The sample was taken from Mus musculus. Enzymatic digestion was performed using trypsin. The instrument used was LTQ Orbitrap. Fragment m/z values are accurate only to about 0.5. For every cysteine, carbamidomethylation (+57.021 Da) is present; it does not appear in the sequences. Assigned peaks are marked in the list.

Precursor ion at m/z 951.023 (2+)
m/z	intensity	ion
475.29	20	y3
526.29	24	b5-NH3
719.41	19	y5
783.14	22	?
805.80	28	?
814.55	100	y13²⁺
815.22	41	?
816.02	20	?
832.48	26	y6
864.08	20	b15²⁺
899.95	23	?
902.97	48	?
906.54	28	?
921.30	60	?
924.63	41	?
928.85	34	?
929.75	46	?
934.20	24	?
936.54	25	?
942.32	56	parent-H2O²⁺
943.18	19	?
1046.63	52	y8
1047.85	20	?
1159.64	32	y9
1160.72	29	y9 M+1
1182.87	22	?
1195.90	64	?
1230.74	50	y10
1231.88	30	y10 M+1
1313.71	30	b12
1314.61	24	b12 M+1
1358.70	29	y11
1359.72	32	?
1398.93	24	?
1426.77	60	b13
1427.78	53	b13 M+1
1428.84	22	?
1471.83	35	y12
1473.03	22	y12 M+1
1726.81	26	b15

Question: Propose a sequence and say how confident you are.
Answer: SGERLQALTLLMIHYR (confidence 0.99)

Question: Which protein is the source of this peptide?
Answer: PDZ domain-containing protein 8 (Pdzd8, B9EJ80), residues 1073 to 1088.

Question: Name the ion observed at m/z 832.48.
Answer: Peak at m/z 832.48, assigned y6: the last 6 residues (LMIHYR), charge 1+.

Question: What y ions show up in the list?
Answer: y3, y5, y6, y8, y9, y10, y11, y12 and y13.

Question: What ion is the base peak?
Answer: Assignment for m/z 814.55: y13²⁺, i.e. the last 13 residues (RLQALTLLMIHYR), charge 2+.